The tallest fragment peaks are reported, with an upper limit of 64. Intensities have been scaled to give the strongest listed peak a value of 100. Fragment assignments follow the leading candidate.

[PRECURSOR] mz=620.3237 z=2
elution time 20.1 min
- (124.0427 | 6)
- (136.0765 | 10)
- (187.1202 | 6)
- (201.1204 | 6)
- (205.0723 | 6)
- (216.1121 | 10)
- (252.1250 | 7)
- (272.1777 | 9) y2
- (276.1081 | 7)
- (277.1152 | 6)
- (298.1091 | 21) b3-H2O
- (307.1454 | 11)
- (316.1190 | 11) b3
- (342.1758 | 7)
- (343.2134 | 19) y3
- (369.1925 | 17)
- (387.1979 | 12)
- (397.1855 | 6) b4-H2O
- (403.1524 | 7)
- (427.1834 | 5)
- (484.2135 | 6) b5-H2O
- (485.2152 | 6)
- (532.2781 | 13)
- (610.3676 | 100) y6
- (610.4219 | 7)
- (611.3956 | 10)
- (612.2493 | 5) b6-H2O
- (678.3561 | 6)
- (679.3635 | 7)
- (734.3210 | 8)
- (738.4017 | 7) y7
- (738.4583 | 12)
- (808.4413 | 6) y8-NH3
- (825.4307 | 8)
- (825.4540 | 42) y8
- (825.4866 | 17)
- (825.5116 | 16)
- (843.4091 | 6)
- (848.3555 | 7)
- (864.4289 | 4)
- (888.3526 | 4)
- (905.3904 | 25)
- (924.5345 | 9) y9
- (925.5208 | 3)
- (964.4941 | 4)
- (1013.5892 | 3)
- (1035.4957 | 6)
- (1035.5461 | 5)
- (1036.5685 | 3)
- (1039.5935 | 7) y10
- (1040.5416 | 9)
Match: EADVSQPAVAPR, confident, 99%
Calculated mass: 1238.6255 Da
Precursor mass error: +5.9 ppm
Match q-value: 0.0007
Observed mass: 1238.633 Da

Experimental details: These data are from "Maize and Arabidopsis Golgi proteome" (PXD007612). Organisms in this study: Arabidopsis thaliana and Zea mays. Sucrose-gradient flotation centrifugation of membranes, optional free-flow electrophoresis fractionation, acetone precipitation, overnight trypsin digestion; nanoLC on C18 ChromXP trap and analytical columns (120 min) coupled to a TripleTOF 5600 plus. For digestion, trypsin was used. Mass spectrometer: TripleTOF 5600.